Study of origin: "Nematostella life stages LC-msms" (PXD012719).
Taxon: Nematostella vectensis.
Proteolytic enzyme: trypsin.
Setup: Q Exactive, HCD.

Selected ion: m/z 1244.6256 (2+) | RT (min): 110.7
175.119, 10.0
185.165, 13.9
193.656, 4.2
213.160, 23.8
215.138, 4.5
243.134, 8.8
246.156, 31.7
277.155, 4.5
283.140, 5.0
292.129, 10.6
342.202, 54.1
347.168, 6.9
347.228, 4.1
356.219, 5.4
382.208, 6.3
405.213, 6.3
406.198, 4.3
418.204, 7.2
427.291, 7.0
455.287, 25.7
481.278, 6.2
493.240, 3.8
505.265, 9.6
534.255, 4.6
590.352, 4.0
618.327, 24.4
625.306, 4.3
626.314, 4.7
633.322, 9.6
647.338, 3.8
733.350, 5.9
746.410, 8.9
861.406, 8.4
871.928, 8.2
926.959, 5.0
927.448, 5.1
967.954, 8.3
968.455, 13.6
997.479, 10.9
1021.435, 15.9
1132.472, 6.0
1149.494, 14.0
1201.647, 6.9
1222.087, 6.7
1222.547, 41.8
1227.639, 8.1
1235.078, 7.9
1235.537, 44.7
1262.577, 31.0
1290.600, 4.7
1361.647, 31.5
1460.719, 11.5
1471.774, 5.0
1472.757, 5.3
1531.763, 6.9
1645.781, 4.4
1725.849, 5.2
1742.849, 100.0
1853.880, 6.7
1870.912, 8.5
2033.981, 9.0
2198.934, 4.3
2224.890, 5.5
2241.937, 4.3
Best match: VIEIYQPNAVVLQC[Carbamidomethyl]GADSLAGDR - 99%
Theoretical neutral mass: 2487.2428 Da
Backbone bonds with an ion: 17 of 22
Source protein: histone deacetylase (NEMVEDRAFT_v1g79092, A7RFA3)
Protein positions: 249-271
Measured neutral mass: 2487.237 Da
Interpreted peaks: y1 +R 175.119, y3 +GD 347.168, y4 +A 418.204, y6 +SL 618.327, y7 +D 733.350, y9 +GA 861.406, y10 +C[Carbamidomethyl] 1021.435, y11 +Q 1149.494, y12 +L 1262.577, y13 +V 1361.647, y14 +V 1460.719, y15 +A 1531.763, y16 +N 1645.781, y17 +P 1742.849, y17++ 871.928, y19 +YQ 2033.981, b2 +VI 213.160, b3 +E 342.202, b4 +I 455.287, b6 +YQ 746.410, y11-NH3 1132.472, y18-H2O++ 926.959, y18-NH3++ 927.448, a2 185.165, a4 427.291, int(IE-CO) 215.138, int(IE) 243.134, int(IY) 277.155, int(PNA) 283.140, int(YQ) 292.129, int(IEI) 356.219, int(PNAV) 382.208, int(IYQ) 405.213, int(EIY) 406.198, int(PNAVV) 481.278, int(EIYQ) 534.255